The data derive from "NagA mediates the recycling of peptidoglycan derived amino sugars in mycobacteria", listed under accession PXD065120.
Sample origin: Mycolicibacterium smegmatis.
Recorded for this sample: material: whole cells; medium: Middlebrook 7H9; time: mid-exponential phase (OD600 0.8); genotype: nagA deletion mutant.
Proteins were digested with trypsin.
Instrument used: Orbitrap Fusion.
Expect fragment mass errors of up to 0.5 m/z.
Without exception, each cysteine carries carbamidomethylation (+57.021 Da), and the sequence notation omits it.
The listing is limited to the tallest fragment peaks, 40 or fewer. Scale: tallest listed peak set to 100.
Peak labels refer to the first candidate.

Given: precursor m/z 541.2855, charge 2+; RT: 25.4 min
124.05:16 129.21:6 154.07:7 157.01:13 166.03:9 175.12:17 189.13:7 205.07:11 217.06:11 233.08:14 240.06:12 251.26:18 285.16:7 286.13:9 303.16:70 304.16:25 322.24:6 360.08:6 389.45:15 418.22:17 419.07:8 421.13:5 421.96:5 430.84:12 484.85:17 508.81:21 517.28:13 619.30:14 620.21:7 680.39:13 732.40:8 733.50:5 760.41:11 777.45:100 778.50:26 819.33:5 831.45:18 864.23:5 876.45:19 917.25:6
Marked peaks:
  175.12 y(1)+ +R
  760.41 y(6)+
  831.45 y(7)+ +A
  484.85 y(8)++ +H
  251.26 b(2)+ +IH
  322.24 b(3)+ +A
  286.13 y(2)-H2O+
  233.08 b(2)-H2O+
  304.16 y(2)+ or b(3)-H2O+
ID: IHALVDEER (firm)
Formula: C46H76N14O16 | Calculated mass: 1080.5564 Da | Intensity explained: 22% | Observed mass: 1080.556 Da | Residues the ladder does not order: L4-E8